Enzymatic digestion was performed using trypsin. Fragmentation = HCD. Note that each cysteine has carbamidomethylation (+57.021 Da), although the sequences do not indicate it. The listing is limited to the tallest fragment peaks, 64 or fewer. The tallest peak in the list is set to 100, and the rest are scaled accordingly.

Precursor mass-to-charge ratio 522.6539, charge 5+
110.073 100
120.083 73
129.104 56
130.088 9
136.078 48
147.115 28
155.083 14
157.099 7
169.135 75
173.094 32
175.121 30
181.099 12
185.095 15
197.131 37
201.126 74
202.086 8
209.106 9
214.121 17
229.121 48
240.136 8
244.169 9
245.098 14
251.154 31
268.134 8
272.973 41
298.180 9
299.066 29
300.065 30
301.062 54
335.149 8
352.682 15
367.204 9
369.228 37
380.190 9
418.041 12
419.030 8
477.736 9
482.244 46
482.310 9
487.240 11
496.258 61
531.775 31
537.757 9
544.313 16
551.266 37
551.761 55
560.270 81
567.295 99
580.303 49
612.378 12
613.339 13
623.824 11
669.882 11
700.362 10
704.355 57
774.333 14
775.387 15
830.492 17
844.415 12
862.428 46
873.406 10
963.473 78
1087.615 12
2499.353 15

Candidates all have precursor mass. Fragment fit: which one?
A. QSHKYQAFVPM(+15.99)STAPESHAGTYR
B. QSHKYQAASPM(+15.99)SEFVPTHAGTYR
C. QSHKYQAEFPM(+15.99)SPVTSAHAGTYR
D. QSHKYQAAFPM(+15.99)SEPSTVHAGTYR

C, namely QSHKYQAEFPM(+15.99)SPVTSAHAGTYR.

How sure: firm
Fragment annotation: immonium H 110.073; immonium F 120.083; immonium Y 136.078; internal-SP-CO 157.099; internal-PV-CO 169.135; y1+ 175.121; internal-SP 185.095; internal-PV 197.131; internal-VT 201.126; internal-AH 209.106; internal-PM(+15.99) 245.098; internal-PVT 298.180; b3-H2O+ 335.149; y6++ 352.682; b8-H2O++ 477.736; y9++ 482.244; y4+ 496.258; y10++ 531.775; b9-H2O++ 551.266; b9-NH3++ 551.761; b9++ 560.270; y5+ 567.295; y11++ 580.303; y12++ 623.824; y6+ 704.355; y7+ 775.387; y8-H2O+ 844.415; y8+ 862.428; y9+ 963.473